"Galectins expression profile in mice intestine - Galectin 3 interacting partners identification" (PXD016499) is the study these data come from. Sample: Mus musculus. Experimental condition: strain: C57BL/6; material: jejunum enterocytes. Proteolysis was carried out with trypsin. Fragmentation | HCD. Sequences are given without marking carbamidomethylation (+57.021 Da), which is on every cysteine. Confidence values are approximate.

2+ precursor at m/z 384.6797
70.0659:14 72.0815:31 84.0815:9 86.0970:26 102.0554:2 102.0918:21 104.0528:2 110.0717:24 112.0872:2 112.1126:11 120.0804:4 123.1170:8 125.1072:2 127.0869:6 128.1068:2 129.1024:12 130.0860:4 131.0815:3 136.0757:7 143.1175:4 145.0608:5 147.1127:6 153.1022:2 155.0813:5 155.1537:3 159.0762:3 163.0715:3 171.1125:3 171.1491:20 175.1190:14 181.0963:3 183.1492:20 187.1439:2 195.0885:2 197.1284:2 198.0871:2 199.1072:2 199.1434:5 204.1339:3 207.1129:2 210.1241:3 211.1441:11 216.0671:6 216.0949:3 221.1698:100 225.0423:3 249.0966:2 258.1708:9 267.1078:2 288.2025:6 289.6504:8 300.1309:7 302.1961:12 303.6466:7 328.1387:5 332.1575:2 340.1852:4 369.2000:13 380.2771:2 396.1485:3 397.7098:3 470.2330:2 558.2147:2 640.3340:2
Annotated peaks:
- y(2), 163.0715
- y(3), 300.1309
- y(5), 558.2147
- b(2), 211.1441
- b(3), 340.1852
- b(5)^2, 303.6466
- b(6)^2, 332.1575
- y(2)-H2O, 145.0608
- a(1), 112.1126
- a(2), 183.1492
- int(EEH), 396.1485
- Imm-L/I, 86.0970
- Imm-E, 102.0554
- Imm-H, 110.0717
Ranked matches:
#1 [Delta:H(2)C(2)]-LAEEHGS	0.55
#2 something else	0.45
Measured neutral mass: 767.345 Da